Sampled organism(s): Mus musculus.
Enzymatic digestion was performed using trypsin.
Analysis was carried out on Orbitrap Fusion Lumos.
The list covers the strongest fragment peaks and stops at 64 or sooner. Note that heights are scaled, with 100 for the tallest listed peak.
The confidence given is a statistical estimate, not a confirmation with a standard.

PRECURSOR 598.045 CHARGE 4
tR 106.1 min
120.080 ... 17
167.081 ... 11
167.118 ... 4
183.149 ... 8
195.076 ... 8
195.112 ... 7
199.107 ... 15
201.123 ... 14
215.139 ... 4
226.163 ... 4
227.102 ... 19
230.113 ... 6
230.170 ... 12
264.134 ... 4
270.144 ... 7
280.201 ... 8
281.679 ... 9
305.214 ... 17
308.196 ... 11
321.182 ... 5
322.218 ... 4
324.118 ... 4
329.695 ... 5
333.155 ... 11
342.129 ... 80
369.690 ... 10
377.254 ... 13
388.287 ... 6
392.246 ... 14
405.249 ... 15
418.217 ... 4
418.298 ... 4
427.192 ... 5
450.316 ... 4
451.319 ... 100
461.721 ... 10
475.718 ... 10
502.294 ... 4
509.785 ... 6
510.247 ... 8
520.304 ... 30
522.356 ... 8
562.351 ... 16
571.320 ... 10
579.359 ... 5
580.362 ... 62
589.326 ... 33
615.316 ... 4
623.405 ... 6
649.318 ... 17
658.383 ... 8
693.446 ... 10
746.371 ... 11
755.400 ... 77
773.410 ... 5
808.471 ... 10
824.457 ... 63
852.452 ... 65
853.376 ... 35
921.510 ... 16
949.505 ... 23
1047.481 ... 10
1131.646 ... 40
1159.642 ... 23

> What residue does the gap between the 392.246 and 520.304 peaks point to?
A residue mass of 128.059, that of glutamine (Q), matches the observed gap of 128.058.

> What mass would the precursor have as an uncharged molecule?
First m/z − 1.00728, then × 4: 2388.151 Da.

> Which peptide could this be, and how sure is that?
[+304.2071]-SQS[+79.9663]PS[+79.9663]PPPLPEDLEK[+304.2071]
Confidence: 99%

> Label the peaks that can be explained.
451.319,y1
226.163,y1 2+
580.362,y2
693.446,y3
808.471,y4
392.246,b1
520.304,b2
562.351,y2-H2O
281.679,y2-H2O 2+
502.294,b2-H2O
589.326,b3-H3PO4
853.376,b5-H3PO4
1047.481,b7-H3PO4
308.196,internal-PPL
324.118,internal-PED-H2O
342.129,internal-PED
405.249,internal-PPPL
649.318,internal-PPLPED
305.214,tag ion

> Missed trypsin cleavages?
None present.